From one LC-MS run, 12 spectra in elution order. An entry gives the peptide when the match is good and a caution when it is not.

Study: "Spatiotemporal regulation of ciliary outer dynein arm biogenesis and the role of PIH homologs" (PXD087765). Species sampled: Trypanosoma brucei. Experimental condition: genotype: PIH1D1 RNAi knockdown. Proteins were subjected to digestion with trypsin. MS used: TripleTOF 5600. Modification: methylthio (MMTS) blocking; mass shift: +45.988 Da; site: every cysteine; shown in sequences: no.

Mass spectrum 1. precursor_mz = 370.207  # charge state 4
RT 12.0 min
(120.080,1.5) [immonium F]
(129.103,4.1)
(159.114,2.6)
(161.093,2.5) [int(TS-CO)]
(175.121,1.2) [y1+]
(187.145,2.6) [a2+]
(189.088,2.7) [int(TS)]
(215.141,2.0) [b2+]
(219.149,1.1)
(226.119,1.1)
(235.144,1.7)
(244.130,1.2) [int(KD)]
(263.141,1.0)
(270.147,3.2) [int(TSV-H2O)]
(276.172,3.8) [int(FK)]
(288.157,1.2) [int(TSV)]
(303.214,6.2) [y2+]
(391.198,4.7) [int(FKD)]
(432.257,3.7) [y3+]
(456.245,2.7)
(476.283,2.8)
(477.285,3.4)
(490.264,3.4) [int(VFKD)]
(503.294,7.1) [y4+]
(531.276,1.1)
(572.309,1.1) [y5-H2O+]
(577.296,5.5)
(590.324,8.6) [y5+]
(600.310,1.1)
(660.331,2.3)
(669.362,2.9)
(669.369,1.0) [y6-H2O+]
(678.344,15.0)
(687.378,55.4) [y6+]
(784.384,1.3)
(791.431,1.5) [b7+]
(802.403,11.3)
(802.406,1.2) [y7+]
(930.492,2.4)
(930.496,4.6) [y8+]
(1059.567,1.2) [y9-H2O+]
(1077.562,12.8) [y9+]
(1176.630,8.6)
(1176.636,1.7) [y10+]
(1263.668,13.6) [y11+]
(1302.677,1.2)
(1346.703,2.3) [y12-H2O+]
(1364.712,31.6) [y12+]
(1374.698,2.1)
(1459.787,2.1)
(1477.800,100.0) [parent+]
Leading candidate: ITSVFKDPSAEKR
Conf.: confident

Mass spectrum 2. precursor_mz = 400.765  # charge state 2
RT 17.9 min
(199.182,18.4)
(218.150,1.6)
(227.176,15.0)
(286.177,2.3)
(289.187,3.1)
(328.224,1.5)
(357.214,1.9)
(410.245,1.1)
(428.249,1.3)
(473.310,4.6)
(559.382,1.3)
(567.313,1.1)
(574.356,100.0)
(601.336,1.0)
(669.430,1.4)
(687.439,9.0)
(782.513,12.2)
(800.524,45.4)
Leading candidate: not identified

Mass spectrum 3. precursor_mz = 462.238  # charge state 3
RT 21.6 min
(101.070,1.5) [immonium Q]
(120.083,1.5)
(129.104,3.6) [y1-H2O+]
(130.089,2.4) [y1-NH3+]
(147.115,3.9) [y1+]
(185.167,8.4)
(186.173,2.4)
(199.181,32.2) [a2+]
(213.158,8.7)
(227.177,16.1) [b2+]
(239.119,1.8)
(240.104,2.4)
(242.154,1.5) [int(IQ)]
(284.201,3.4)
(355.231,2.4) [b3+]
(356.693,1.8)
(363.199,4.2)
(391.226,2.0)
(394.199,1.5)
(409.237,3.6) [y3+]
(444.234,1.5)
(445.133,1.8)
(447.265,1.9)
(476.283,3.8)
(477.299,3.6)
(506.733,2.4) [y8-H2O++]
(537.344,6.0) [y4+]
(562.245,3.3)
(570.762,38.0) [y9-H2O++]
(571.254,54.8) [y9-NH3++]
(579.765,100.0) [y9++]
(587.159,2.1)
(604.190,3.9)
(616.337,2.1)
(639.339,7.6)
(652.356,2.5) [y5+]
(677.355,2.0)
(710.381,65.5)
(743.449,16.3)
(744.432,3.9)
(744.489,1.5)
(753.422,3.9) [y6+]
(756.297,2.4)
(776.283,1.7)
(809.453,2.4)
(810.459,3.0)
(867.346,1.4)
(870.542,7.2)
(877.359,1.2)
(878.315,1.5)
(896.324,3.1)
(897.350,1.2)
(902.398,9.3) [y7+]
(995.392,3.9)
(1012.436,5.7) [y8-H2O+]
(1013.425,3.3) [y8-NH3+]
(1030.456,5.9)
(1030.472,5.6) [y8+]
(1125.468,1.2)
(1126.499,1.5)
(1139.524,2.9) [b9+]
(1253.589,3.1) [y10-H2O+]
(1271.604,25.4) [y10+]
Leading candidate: LIQQCTDKYVK
Conf.: confident

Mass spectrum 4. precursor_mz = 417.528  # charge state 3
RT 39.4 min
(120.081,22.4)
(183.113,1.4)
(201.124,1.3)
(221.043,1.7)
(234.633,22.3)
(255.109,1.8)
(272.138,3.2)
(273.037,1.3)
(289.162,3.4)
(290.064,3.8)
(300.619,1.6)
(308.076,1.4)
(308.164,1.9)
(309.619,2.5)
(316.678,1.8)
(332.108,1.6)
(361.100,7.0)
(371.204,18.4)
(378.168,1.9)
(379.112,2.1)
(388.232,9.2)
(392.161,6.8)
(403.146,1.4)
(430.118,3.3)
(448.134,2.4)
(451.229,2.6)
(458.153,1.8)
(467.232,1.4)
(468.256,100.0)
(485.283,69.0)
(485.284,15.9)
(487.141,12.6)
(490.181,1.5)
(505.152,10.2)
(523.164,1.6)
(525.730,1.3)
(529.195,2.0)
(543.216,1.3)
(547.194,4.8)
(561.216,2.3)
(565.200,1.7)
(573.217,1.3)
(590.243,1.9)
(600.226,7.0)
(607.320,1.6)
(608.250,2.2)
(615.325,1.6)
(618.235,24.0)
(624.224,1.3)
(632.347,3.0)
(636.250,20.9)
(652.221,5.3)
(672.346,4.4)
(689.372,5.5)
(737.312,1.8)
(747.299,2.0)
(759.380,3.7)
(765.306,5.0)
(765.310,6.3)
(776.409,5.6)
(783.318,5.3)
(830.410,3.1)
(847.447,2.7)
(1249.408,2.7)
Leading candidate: unassigned

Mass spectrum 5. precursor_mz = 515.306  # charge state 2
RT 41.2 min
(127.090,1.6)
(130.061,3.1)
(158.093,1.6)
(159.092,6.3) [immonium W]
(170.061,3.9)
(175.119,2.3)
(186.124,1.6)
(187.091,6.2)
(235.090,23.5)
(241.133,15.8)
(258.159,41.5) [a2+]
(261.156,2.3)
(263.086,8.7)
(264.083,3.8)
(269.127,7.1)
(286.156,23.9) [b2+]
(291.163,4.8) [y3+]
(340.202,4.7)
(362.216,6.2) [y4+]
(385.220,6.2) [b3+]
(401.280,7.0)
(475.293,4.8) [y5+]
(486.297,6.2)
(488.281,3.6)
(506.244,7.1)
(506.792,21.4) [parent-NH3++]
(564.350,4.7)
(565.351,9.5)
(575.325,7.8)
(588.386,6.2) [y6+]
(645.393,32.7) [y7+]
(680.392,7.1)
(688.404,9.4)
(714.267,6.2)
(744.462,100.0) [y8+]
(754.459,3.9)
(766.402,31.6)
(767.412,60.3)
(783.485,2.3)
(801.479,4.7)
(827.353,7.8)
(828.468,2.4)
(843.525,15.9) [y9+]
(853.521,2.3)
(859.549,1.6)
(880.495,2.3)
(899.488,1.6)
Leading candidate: WVVGLLAGSK
Conf.: fairly confident

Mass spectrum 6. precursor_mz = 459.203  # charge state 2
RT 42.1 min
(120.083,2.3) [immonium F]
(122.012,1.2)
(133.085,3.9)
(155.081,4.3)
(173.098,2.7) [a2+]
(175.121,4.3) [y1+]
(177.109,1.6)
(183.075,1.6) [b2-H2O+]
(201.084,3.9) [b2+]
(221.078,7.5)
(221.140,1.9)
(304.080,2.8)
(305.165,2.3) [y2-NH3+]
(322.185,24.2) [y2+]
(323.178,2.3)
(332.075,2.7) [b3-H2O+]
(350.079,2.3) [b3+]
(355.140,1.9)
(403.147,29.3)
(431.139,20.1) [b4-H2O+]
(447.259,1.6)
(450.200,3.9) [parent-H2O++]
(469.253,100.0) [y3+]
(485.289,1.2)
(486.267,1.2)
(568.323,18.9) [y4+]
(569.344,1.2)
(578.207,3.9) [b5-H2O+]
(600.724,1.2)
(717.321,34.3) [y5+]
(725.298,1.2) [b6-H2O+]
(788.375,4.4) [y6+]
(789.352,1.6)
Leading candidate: EACVFFR
Conf.: confident

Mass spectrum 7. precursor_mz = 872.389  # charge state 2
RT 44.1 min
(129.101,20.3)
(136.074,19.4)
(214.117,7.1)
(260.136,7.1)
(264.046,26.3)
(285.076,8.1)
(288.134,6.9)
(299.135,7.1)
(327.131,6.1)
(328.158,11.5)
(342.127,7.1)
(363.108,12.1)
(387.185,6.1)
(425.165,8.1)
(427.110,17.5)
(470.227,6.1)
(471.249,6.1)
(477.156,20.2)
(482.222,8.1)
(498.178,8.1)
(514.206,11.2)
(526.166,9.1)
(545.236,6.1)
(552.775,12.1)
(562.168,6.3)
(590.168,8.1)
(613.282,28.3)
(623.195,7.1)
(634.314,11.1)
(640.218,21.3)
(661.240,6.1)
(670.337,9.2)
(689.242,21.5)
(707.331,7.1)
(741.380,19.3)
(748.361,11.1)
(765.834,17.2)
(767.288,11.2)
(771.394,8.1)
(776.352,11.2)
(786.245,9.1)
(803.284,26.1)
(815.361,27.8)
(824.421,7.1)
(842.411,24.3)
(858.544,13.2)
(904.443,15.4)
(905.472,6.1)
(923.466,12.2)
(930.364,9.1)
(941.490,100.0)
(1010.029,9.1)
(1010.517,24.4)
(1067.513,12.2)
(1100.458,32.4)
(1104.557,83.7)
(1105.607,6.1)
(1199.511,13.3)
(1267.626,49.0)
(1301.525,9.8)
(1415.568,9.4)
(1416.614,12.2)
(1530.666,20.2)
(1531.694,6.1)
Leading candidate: no peptide assigned

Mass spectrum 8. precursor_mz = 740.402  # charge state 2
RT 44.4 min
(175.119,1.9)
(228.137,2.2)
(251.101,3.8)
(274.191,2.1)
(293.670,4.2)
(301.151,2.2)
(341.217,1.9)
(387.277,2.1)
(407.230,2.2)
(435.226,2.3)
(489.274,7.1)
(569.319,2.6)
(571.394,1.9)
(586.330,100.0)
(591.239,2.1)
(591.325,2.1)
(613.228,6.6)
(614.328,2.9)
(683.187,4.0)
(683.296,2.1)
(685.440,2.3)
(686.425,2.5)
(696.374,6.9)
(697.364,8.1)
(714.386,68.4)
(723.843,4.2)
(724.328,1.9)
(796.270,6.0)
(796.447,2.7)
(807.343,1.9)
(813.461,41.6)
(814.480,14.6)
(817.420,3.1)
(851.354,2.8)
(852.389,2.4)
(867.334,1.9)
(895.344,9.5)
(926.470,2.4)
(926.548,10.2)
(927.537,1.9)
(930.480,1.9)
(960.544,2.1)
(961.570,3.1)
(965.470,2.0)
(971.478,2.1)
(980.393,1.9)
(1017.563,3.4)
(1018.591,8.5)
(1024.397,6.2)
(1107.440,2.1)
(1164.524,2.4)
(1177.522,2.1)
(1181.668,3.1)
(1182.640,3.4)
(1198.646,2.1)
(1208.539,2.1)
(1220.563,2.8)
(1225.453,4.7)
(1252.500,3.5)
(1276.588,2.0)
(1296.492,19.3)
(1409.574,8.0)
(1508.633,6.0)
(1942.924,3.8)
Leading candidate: not identified

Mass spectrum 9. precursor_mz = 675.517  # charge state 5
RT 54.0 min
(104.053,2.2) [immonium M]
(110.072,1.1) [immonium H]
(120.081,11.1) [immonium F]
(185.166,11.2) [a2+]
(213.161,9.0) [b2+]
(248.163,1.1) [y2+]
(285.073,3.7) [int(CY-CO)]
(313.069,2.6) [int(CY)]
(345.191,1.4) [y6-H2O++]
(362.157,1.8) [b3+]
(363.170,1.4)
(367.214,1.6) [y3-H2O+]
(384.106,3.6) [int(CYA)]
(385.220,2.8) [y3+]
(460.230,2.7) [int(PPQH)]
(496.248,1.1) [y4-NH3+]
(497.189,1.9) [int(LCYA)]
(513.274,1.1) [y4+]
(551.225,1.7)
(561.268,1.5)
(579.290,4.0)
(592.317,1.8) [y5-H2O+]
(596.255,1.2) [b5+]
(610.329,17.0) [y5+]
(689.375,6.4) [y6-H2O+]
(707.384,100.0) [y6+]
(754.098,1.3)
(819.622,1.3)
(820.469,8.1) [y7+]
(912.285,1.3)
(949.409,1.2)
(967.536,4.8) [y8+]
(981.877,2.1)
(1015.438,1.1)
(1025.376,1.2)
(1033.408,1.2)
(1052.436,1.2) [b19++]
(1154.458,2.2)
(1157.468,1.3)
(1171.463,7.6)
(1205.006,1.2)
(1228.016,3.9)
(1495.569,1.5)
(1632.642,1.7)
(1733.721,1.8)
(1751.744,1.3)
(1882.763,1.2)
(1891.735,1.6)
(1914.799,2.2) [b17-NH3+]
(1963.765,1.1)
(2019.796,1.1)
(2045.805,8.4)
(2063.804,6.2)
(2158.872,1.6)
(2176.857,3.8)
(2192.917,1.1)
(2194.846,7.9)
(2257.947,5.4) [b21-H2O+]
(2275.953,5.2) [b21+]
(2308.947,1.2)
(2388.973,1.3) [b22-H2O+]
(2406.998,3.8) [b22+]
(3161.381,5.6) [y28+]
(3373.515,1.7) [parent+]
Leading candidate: VLCYAICEHLENAGVHSGDATMFLPPQHTK
Conf.: fairly confident

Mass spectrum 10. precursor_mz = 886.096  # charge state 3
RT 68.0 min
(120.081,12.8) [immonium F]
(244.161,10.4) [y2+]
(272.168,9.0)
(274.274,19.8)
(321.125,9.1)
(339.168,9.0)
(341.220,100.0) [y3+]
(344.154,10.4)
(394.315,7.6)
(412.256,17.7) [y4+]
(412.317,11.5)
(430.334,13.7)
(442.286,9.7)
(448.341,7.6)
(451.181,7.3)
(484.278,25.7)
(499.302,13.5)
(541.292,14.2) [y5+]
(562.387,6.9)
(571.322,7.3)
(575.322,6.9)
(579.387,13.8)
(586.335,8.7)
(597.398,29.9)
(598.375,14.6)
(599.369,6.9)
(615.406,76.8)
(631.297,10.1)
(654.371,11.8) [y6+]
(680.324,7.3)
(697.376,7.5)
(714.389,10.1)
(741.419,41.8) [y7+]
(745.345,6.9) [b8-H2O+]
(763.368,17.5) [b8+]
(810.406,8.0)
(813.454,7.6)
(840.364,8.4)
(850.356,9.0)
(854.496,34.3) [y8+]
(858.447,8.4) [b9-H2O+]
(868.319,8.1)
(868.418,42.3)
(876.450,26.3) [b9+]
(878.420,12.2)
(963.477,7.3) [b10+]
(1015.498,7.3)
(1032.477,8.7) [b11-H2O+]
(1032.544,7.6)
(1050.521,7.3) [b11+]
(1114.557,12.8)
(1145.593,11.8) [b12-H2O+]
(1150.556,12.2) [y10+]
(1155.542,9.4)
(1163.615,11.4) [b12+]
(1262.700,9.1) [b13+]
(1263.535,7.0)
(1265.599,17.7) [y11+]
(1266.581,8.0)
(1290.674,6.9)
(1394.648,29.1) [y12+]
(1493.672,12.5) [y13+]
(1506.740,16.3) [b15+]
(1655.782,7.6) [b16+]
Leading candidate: TSGFGAELISSIVEDCFLSLEAPPK
Conf.: confident

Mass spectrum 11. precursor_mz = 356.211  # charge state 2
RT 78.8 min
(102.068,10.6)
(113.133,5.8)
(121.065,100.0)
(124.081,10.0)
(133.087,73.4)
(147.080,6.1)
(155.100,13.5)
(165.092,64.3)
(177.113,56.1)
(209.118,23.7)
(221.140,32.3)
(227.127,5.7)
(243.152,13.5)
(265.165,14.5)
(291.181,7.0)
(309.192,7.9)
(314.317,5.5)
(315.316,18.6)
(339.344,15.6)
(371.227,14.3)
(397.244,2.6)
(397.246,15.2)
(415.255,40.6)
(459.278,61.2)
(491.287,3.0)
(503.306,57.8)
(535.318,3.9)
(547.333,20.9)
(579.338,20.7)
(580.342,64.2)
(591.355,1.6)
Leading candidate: none found

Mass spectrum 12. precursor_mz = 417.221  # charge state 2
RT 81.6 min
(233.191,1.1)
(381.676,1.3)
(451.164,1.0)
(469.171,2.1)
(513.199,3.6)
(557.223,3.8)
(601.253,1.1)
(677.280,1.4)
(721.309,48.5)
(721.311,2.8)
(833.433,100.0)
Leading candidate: unknown